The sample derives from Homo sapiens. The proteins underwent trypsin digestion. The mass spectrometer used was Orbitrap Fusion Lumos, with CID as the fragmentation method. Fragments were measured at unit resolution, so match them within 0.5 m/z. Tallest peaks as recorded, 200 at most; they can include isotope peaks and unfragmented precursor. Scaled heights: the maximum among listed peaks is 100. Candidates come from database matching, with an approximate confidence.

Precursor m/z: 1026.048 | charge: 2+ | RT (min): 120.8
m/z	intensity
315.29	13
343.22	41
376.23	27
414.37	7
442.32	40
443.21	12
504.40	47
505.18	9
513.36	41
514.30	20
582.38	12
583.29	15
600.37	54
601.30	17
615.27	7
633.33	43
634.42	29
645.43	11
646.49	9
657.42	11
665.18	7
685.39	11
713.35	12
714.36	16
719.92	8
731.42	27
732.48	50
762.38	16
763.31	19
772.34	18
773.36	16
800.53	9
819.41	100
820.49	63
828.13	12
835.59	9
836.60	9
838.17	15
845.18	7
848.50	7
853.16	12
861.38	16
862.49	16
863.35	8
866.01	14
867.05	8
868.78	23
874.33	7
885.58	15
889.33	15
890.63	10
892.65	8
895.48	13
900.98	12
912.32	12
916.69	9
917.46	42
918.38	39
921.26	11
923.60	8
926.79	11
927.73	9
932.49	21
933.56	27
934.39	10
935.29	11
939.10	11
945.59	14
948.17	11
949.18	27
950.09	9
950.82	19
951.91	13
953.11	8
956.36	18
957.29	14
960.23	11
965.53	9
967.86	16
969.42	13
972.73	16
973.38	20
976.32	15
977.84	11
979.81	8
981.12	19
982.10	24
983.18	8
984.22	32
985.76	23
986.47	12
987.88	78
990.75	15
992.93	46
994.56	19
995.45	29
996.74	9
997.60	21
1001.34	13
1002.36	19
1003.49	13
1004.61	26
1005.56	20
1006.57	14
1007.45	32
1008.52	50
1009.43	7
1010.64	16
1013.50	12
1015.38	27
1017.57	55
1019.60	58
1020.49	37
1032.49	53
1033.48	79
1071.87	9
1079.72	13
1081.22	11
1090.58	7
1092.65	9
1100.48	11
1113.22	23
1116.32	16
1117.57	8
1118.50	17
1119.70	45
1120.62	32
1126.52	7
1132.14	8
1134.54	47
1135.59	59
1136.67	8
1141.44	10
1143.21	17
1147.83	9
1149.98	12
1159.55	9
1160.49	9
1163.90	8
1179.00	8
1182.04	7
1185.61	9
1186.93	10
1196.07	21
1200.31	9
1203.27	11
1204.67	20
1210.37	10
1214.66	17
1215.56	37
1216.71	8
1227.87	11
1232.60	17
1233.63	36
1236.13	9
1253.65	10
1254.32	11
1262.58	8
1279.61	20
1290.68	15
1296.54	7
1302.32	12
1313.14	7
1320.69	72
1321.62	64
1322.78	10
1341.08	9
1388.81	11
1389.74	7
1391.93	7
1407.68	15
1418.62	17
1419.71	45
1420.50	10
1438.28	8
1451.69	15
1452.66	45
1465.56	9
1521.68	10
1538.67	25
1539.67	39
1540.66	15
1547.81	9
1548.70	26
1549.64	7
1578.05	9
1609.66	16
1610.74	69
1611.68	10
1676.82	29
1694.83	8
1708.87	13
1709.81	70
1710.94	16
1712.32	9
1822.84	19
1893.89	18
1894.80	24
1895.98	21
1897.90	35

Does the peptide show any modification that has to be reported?
Yes. On the peptide: a TMT 6/10/11-plex tag on the N-terminus and a TMT 6/10/11-plex tag on K14.

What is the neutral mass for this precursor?
Taking the proton mass 1.00728 off the m/z and then multiplying by 2 gives 2050.081 Da.

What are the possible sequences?
1. [TMT6plex]-IVASMWDSLGEEQK[TMT6plex] | very high

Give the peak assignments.
a1 315.29 | b1 343.22 | y1 376.23 | a2 414.37 | b2 442.32 | b2 iso1 443.21 | y2 504.40 | b3 513.36 | b4-H2O 582.38 | b4 600.37 | b4 iso1 601.30 | y3-H2O 615.27 | y3 633.33 | b5-H2O 713.35 | b5 731.42 | y4 762.38 | y5 819.41 | y5 iso1 820.49 | b6 917.46 | y6 932.49 | y7 1019.60 | y7 iso1 1020.49 | b7 1032.49 | y8 1134.54 | b9-H2O 1214.66 | b9 1232.60 | y9 1320.69 | y9 iso1 1321.62 | b11 1418.62 | y10 1451.69 | y11-NH3 1521.68 | y11 1538.67 | b12 1547.81 | y12 1609.66 | y13 1708.87

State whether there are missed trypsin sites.
Zero.

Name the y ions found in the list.
y1, y2, y3, y4, y5, y6, y7, y8, y9, y10, y11, y12 and y13.

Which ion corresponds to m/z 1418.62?
m/z 1418.62 is assigned as b11, that is, the first 11 residues (IVASMWDSLGE), charge 1+.

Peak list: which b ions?
b1, b2, b3, b4, b5, b6, b7, b9, b11 and b12.